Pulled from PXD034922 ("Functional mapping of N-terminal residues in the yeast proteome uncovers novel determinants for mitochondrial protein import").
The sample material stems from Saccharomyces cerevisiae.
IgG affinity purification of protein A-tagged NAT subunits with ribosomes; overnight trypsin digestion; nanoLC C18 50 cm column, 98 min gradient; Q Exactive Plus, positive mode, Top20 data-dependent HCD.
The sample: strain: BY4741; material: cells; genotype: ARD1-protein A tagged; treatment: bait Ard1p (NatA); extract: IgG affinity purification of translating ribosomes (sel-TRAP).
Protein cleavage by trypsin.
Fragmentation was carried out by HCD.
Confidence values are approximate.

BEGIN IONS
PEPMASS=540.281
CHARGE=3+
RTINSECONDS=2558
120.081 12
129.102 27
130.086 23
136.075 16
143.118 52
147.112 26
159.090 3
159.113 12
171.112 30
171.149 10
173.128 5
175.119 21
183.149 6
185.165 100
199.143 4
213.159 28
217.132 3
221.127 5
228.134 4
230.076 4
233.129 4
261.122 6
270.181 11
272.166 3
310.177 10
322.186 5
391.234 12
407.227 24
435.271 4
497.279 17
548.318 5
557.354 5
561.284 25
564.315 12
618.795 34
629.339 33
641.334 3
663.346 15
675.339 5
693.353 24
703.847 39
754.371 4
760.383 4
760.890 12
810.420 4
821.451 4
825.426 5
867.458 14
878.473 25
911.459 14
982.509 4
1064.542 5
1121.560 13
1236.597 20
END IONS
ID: no confident match